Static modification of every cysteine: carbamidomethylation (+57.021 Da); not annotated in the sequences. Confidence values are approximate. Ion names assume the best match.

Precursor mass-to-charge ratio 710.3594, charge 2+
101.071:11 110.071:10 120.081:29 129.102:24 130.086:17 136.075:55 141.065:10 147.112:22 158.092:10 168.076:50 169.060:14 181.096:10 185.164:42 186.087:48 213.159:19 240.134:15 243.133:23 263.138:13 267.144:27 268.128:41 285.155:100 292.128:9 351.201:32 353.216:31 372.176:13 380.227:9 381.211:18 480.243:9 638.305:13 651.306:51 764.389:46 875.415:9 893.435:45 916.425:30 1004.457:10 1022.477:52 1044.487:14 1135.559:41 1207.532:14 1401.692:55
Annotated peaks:
101.071 a1
120.081 imm. F
129.102 y1-H2O
130.086 y1-NH3
147.112 y1
158.092 a2
168.076 b2-H2O
169.060 b2-NH3
185.164 int VI-CO
186.087 b2
213.159 int VI
243.133 int IE
267.144 b3-H2O
268.128 b3-NH3
285.155 b3
351.201 y3
372.176 int IEE
380.227 b4-H2O
381.211 b4-NH3
480.243 y4
651.306 y6
764.389 y7
875.415 y8-H2O
893.435 y8
1004.457 y9-H2O
1022.477 y9
1135.559 y10
Peptide call: QGVIEELGNEGFK
Confidence in the match: firm
Modified residues: none | Mass error: +0.1 ppm | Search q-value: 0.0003 | Measured neutral mass: 1418.704 Da

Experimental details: The proteins were cleaved with trypsin. These spectra were measured on Q Exactive. Multiply charged fragments may be listed at their singly charged m/z, since the data were charge-deconvoluted.